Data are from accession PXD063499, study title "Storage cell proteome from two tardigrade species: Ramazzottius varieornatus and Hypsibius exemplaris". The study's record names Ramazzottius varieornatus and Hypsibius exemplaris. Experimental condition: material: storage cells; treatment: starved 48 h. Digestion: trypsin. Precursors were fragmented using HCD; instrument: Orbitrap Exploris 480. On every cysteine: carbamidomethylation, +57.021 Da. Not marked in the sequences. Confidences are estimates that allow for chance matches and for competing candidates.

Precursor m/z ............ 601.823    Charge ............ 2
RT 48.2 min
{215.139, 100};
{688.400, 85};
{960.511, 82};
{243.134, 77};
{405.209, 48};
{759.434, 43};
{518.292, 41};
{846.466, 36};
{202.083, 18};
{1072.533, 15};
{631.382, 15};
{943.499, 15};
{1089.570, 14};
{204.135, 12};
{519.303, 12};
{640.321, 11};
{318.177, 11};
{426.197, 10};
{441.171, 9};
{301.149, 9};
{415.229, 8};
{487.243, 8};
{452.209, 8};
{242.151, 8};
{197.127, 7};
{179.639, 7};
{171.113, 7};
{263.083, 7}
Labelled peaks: 204.135 -> y2 +GK; 318.177 -> y3 +N; 405.209 -> y4 +S; 518.292 -> y5 +L; 631.382 -> y6 +I; 688.400 -> y7 +G; 759.434 -> y8 +A; 846.466 -> y9 +S; 960.511 -> y10 +N; 243.134 -> b2 +LE; 301.149 -> y3-NH3; 415.229 -> y9-NH3^2; 1072.533 -> y11-NH3; 426.197 -> b4-H2O; 215.139 -> a2; 171.113 -> internal GI; 202.083 -> internal NS; 242.151 -> internal AGI
Proposed sequence: LENSAGILSNGK (0.99)
Molecular formula: C50H87N15O19
Monoisotopic mass: 1201.6303 Da
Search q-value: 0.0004
Taxon: Hypsibius exemplaris
Measured neutral mass: 1201.631 Da
Order not fixed by the main ion series: L1-E2, G11-K12